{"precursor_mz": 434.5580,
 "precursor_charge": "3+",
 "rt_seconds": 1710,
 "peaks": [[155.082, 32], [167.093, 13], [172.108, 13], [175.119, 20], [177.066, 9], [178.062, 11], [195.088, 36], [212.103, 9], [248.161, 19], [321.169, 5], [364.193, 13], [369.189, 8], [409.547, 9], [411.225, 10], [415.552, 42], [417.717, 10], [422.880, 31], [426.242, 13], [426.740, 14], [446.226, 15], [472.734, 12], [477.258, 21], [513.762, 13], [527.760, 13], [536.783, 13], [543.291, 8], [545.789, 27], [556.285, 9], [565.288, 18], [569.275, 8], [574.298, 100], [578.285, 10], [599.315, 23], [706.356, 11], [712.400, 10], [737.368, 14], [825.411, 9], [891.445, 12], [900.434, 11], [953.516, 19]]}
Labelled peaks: [(574.298, "y10++"), (415.552, "y11+++"), (195.088, "GH internal"), (155.082, "b2"), (545.789, "y9++"), (477.258, "y8++"), (953.516, "y8"), (248.161, "y2"), (565.288, "y10-H2O++"), (446.226, "b9++"), (426.740, "y7++"), (527.760, "b10++"), (167.093, "GH-CO internal"), (364.193, "y9+++"), (536.783, "y9-H2O++"), (891.445, "b9"), (578.285, "b11++"), (411.225, "y3"), (212.103, "b3"), (569.275, "b11-H2O++")]
Assignment: GPGHTVRGEYTK
Conf.: 99%
PTMs: none
Molecular formula: C56H88N18O18
Calculated mass: 1300.6524 Da
Precursor error: -0.2 ppm
Bond coverage: 8 of 11
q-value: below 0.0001
Taxon: Ruegeria pomeroyi
Observed mass: 1300.652 Da
Order not fixed by the main ion series: V6-E9

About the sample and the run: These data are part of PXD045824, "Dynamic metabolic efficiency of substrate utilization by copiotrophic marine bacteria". Species listed for the study: Alteromonas macleodii and Ruegeria pomeroyi DSS-3. Sample details: strain: DSS-3; material: cells; medium: acetate. Proteolysis was carried out with trypsin. Measured on Orbitrap Fusion.